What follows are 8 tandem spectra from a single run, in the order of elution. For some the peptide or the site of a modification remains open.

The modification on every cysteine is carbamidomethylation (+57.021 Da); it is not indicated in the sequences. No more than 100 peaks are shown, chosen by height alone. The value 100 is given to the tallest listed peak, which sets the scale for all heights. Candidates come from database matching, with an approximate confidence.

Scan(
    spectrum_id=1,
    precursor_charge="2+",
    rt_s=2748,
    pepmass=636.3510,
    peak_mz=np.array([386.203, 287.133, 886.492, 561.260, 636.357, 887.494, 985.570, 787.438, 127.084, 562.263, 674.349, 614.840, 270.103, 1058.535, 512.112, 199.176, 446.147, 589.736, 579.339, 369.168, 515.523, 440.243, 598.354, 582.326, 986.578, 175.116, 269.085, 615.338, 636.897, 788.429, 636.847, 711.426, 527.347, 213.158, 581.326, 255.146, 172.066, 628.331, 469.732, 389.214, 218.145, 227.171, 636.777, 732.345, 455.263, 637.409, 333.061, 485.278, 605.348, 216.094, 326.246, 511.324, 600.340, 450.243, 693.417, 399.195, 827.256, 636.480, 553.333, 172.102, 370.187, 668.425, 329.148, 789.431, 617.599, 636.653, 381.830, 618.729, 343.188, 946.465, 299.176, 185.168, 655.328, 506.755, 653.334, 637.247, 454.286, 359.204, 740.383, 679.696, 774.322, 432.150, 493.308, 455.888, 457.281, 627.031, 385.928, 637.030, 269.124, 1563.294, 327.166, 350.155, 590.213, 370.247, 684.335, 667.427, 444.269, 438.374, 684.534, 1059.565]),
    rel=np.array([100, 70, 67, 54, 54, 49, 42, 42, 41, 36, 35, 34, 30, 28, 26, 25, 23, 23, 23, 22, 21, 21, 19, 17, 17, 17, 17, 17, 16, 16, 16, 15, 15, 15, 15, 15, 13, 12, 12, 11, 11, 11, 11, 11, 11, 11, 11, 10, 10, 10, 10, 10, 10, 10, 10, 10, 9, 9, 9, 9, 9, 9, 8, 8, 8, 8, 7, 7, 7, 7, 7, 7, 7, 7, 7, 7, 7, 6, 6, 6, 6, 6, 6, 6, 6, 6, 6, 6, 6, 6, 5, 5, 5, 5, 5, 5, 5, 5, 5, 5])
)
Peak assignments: 269.124 (b2-H2O) | 270.103 (b2-NH3) | 287.133 (b2) | 326.246 (VIL internal) | 370.247 (K(carb)VV internal) | 386.203 (b3) | 389.214 (y4) | 485.278 (b4) | 561.260 (y6) | 562.263 (y6 isotope) | 581.326 (b5-NH3) | 598.354 (b5) | 674.349 (y7) | 693.417 (b6-H2O) | 711.426 (b6) | 787.438 (y8) | 886.492 (y9) | 887.494 (y9 isotope) | 985.570 (y10) | 986.578 (y10 isotope)
Peptide candidates: {"DK(carb)VVILGDGNAK": "strong, 85%", "something else": "very weak, 15%"}
Matched intensity: 40%

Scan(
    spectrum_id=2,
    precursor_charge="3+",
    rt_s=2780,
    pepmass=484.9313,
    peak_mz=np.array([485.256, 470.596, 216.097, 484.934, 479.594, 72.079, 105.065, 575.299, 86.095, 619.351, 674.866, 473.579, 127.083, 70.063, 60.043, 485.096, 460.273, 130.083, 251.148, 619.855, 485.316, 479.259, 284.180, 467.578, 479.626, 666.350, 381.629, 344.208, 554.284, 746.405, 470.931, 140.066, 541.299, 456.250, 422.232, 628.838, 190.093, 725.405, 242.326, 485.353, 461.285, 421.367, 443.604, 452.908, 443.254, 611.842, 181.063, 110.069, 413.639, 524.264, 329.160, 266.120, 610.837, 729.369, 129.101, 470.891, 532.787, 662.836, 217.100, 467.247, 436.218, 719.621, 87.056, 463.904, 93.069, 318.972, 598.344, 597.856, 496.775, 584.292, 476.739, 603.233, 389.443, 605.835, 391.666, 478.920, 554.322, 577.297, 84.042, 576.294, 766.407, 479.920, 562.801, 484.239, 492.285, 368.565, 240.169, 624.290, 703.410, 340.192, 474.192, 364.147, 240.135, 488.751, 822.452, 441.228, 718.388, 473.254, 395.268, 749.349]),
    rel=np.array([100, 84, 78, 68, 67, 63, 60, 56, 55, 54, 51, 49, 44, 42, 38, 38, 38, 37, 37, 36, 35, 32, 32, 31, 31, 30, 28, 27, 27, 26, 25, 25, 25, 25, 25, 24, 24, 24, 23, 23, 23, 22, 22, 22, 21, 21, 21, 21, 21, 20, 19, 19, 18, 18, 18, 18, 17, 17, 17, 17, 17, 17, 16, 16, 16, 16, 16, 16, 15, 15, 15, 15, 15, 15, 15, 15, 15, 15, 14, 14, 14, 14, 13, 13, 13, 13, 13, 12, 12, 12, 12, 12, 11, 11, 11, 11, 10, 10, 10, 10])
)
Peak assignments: 60.043 (a1) | 86.095 (immonium L/I) | 110.069 (immonium H) | 129.101 (y1-H2O) | 216.097 (b2) | 217.100 (b2 isotope) | 443.254 (y4-NH3) | 460.273 (y4) | 478.920 (p-H2O^3+) | 479.259 (p-NH3^3+) | 488.751 (b8-NH3^2+) | 524.264 (b9-NH3^2+) | 532.787 (b9^2+) | 554.284 (y9-NH3^2+) | 562.801 (y9^2+) | 575.299 (y5) | 576.294 (b5-H2O) | 610.837 (y10-NH3^2+) | 619.351 (y10^2+) | 619.855 (y10^2+ isotope) | 674.866 (y11-NH3^2+) | 729.369 (y6-NH3) | 746.405 (y6)
Peptide candidates: {"SQIHQLK(carb)DAIEK": "strong, 90%"}
Matched intensity: 27%
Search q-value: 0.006

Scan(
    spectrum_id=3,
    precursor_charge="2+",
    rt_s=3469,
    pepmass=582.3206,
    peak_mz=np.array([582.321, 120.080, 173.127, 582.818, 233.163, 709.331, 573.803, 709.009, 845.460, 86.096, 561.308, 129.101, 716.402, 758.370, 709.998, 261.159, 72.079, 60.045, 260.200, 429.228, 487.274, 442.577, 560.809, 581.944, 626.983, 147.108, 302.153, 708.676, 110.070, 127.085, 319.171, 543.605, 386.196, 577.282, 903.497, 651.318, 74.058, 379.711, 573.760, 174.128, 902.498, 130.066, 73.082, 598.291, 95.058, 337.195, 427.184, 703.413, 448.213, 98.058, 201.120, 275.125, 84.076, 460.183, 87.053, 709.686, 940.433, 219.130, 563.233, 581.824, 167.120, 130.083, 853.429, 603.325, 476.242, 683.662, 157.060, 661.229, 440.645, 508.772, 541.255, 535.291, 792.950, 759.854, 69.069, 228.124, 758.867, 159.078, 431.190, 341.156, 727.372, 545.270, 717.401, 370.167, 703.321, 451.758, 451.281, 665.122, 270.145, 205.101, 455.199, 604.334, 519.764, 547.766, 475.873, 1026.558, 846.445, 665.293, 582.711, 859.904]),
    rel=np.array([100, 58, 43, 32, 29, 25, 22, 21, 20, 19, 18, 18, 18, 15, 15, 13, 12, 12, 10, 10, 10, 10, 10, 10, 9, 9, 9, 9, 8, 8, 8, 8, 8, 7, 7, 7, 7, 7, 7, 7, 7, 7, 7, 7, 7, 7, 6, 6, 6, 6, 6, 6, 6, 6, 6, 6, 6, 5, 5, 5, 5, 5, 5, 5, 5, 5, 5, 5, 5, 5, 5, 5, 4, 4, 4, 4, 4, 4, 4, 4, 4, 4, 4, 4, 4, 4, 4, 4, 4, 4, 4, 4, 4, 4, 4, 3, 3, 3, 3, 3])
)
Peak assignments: 72.079 (immonium V) | 86.096 (immonium L/I) | 120.080 (immonium F) | 129.101 (y1-H2O) | 260.200 (y2) | 302.153 (b2-NH3) | 319.171 (b2) | 431.190 (b3-NH3) | 448.213 (b3) | 508.772 (y8^2+) | 561.308 (b4) | 573.803 (p-NH3^2+) | 603.325 (y5) | 716.402 (y6) | 717.401 (y6 isotope) | 845.460 (y7)
Peptide candidates: {"FK(carb)EIDEVIK": "moderate, 65%", "(carb)-FKEIDEVIK": "very weak, 5%", "something else": "very weak, 30%"}
The site of the modification is ambiguous.

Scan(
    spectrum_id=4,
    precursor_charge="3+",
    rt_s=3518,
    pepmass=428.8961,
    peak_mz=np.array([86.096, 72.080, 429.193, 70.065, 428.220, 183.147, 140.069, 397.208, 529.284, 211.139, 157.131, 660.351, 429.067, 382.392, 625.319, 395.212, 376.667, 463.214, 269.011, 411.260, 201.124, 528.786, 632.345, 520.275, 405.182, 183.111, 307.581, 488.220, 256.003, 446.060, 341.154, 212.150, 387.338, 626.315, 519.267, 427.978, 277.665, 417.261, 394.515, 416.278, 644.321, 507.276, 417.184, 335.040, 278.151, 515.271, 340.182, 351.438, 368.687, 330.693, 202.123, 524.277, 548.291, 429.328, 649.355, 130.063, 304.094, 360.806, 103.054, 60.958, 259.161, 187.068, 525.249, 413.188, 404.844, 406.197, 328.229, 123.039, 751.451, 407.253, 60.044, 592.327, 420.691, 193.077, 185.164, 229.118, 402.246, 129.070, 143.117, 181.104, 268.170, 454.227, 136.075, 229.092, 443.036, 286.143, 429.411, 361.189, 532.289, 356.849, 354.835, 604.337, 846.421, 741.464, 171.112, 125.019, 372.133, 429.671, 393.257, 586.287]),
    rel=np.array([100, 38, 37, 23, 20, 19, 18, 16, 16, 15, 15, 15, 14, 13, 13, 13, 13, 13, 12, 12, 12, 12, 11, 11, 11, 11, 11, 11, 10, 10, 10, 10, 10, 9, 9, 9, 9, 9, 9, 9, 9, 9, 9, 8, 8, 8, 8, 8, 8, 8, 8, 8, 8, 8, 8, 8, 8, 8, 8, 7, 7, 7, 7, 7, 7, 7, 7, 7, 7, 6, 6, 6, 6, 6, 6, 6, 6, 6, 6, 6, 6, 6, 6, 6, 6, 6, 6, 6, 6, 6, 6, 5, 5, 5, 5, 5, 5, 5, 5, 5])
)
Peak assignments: 70.065 (immonium P) | 86.096 (immonium L/I) | 181.104 (y2^2+) | 201.124 (a2) | 229.118 (b2) | 397.208 (PLGE internal) | 454.227 (b9-NH3^2+) | 515.271 (y3-NH3) | 520.275 (y9-NH3^2+) | 528.786 (y9^2+) | 532.289 (y3) | 586.287 (y10^2+) | 625.319 (b6) | 660.351 (y5) | 846.421 (y7)
Peptide candidates: {"IDPLGEGAK(carb)WR": "very weak, 35%", "something else": "moderate, 65%"}

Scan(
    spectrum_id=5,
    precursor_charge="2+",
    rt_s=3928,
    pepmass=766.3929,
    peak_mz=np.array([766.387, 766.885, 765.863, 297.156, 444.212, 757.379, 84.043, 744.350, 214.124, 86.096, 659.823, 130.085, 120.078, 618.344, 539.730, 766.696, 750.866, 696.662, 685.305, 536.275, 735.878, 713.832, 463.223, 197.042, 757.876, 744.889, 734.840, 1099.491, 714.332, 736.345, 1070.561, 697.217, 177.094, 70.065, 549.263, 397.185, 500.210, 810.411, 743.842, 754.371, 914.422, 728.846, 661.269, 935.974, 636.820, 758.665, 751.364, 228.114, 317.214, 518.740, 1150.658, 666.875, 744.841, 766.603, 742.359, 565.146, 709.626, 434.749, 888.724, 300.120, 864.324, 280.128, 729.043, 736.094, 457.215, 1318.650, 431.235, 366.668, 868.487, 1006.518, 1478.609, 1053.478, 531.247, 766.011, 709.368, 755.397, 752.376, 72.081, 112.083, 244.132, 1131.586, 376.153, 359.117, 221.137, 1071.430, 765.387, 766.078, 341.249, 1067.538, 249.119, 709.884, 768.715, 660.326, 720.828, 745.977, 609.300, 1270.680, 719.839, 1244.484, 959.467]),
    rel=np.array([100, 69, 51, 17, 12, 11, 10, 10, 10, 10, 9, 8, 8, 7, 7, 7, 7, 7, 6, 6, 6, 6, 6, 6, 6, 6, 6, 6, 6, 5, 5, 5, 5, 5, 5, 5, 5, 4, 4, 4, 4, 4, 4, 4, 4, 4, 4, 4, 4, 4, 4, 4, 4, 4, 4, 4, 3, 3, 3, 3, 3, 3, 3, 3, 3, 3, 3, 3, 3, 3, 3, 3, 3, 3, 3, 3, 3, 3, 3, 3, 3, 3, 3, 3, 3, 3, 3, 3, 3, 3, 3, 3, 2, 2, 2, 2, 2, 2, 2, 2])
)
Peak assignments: 72.081 (immonium V) | 84.043 (immonium E-H2O) | 86.096 (immonium L/I) | 120.078 (immonium F) | 130.085 (y1-NH3) | 297.156 (b3-H2O) | 317.214 (y3) | 434.749 (y8^2+) | 531.247 (b5-H2O) | 549.263 (b5) | 609.300 (y11^2+) | 618.344 (y6) | 659.823 (y12^2+) | 660.326 (y12^2+ isotope) | 709.368 (y13^2+) | 755.397 (y7) | 757.379 (p-H2O^2+) | 757.876 (p-H2O^2+ isotope) | 766.387 (p^2+) | 766.885 (p^2+ isotope) | 868.487 (y8) | 914.422 (b8) | 1070.561 (y10) | 1318.650 (y12)
Peptide candidates: {"(carb)-AVTFSDLHTEAGLK": "strong, 90%"}
Matched intensity: 45%
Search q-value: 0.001

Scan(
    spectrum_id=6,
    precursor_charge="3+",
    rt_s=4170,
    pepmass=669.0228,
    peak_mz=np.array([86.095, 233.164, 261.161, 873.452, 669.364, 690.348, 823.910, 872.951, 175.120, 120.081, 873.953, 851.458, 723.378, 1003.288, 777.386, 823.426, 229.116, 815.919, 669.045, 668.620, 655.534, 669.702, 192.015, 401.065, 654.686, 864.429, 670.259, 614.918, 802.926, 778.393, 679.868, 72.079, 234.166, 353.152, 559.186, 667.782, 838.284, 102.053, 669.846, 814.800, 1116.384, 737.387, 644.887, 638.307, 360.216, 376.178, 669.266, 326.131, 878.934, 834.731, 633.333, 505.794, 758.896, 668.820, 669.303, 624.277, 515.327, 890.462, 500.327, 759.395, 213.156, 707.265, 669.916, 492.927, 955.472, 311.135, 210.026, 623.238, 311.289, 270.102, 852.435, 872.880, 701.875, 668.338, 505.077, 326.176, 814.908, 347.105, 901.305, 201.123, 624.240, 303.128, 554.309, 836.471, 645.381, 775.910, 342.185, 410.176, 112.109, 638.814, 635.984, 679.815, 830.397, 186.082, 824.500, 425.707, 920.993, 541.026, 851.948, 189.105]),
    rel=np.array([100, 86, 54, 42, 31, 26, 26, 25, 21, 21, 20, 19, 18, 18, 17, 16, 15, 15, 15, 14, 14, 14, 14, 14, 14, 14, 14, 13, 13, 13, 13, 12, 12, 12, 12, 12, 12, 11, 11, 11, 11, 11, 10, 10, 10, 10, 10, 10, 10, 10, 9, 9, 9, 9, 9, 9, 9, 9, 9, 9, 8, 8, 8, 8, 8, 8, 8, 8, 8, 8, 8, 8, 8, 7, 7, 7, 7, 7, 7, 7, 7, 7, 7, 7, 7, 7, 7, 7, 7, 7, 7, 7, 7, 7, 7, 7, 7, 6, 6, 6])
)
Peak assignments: 72.079 (immonium V) | 86.095 (immonium L/I) | 120.081 (immonium F) | 175.120 (y1) | 233.164 (a2) | 234.166 (a2 isotope) | 261.161 (b2) | 679.868 (y12^2+) | 723.378 (y13^2+) | 758.896 (y14^2+) | 759.395 (y14^2+ isotope) | 814.908 (y15-NH3^2+) | 823.426 (y15^2+) | 864.429 (y16-NH3^2+) | 872.951 (y16^2+) | 873.452 (y16^2+ isotope) | 873.953 (y16^2+ 2nd isotope) | 920.993 (y17-NH3^2+)
Peptide candidates: {"FIVEASAK(carb)SGHETFALVR": "very weak, 35%", "something else": "moderate, 65%"}

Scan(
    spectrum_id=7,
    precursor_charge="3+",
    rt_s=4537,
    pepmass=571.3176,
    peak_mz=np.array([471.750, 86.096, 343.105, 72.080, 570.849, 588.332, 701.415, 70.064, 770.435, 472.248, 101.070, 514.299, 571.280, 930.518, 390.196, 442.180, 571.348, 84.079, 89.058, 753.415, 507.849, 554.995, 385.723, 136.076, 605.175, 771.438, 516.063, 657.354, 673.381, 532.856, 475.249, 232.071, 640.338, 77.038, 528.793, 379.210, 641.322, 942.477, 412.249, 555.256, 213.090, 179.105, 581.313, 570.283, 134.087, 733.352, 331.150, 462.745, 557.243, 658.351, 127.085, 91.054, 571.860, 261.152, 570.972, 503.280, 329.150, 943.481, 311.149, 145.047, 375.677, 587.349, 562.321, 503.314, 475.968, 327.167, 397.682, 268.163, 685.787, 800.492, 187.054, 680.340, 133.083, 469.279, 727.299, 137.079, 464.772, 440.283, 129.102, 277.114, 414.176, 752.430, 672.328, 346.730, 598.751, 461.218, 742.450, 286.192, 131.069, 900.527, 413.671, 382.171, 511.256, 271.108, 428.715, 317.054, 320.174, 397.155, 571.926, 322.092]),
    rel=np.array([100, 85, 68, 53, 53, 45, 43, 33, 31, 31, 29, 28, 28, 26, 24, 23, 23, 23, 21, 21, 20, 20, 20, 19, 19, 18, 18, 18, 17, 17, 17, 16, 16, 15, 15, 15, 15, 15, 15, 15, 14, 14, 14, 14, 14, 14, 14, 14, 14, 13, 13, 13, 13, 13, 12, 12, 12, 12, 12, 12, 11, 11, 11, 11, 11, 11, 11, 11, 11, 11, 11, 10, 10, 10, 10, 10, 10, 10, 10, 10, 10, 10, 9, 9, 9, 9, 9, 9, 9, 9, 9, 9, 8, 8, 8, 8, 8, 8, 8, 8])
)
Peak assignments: 70.064 (immonium P) | 72.080 (immonium V) | 84.079 (immonium K-NH3) | 86.096 (immonium L/I) | 129.102 (y1-H2O) | 261.152 (y2) | 320.174 (b6-H2O^2+) | 385.723 (b7^2+) | 390.196 (y3) | 462.745 (y9-H2O^2+) | 471.750 (y9^2+) | 472.248 (y9^2+ isotope) | 503.280 (y4) | 511.256 (b10-H2O^2+) | 640.338 (b6-NH3) | 657.354 (b6) | 658.351 (b6 isotope) | 673.381 (y6) | 752.430 (b7-H2O) | 753.415 (b7-NH3) | 770.435 (b7) | 771.438 (b7 isotope) | 942.477 (y9) | 943.481 (y9 isotope)
Peptide candidates: {"SGVK(carb)LEIPDGAVLENK": "very weak, 35%", "something else": "moderate, 65%"}

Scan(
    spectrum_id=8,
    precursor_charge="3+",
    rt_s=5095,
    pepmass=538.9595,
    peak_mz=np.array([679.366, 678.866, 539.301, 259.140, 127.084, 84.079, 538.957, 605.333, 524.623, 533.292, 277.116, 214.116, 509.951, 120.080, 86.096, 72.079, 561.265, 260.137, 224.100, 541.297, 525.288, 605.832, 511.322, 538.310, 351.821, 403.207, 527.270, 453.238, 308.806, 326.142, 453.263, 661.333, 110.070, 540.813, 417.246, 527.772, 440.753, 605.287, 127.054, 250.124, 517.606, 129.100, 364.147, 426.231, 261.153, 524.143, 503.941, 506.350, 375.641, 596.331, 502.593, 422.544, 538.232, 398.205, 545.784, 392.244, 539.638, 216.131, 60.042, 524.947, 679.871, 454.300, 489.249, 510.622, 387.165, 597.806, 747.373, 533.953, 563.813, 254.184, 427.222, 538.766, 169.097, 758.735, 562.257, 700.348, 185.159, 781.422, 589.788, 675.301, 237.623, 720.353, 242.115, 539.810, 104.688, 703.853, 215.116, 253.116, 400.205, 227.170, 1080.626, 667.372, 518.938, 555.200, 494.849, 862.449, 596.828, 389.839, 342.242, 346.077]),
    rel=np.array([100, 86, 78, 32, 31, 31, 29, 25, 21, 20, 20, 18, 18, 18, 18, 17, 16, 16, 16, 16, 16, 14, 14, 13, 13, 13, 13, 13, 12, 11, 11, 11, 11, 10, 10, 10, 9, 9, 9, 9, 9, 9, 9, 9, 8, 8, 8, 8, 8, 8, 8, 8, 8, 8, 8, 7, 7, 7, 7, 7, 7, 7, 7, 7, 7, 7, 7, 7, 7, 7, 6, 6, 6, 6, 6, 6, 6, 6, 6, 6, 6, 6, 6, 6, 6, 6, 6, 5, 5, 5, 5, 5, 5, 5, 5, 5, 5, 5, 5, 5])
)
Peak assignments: 72.079 (immonium V) | 86.096 (immonium L/I) | 110.070 (immonium H) | 120.080 (immonium F) | 242.115 (b2-NH3) | 259.140 (b2) | 364.147 (FES internal) | 417.246 (y3) | 440.753 (y7^2+) | 509.951 (y12^3+) | 538.957 (p^3+) | 540.813 (y9^2+) | 596.331 (y10-H2O^2+) | 596.828 (y10-H2O^2+ isotope) | 605.333 (y10^2+) | 605.832 (y10^2+ isotope) | 678.866 (y11^2+) | 679.366 (y11^2+ isotope) | 679.871 (y11^2+ 2nd isotope) | 781.422 (y6) | 1080.626 (y9)
Peptide candidates: {"SK(carb)FESLVNHLIER": "strong, 90%"}
Matched intensity: 35%

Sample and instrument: Sample species: Morus alba. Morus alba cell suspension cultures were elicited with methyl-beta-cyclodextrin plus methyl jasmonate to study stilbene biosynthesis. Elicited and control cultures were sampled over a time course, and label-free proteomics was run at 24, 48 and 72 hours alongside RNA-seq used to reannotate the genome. The sample: material: suspension culture cells; extract: total protein, phenol extraction, tryptic digest. Enzymatic digestion was performed using trypsin. MS/MS on 6550 iFunnel Q-TOF LC/MS, fragmentation by CID.